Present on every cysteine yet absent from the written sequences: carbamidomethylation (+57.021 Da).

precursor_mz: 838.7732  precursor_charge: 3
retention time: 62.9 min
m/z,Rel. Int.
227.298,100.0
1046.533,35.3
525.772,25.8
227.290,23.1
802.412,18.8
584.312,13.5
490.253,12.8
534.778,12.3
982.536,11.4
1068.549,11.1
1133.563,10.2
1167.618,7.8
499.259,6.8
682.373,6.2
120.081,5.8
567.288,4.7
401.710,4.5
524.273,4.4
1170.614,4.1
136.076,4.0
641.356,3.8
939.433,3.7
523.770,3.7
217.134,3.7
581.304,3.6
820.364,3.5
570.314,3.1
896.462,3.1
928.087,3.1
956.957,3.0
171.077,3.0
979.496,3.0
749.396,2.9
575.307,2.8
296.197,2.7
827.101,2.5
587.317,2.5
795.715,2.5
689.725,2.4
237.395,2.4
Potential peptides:
1. LSAHATPAFTAVLTSPFPASGM[+15.9949]PVK: favoured
2. LSAHATPAFTAVLTSPFPASGMP[+15.9949]VK: outside chance
3. LSAHATPAFTAVLTSPFP[+15.9949]ASGMPVK: outside chance
The site of the modification is ambiguous.
From protein: Collagen alpha-2(VIII) chain (COL8A2, P25067) | Protein positions: 569-593 | Protein's organism: Homo sapiens
Marked peaks (top candidate): 120.081: imm(F), 401.710: y8^2, 490.253: b10-H2O^2, 499.259: b10^2, 523.770: y10^2, 524.273: y10^2 isotope, 525.772: b11-H2O^2, 534.778: b11^2, 567.288: y11^2, 575.307: b12-H2O^2, 581.304: b6, 584.312: b12^2, 587.317: internal-PAFTAV, 682.373: b14-H2O^2, 749.396: b8, 802.412: y8, 896.462: b9, 979.496: b10-H2O, 982.536: y10-CH4SO, 1046.533: y10, 1068.549: b11, 1133.563: y11, 1167.618: b12, 1170.614: y12-CH4SO

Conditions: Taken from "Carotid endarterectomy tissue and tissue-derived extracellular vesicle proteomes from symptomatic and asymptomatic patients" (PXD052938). Organism: Homo sapiens. Proteolysis was carried out with trypsin. Measured on Orbitrap Exploris 480 (HCD).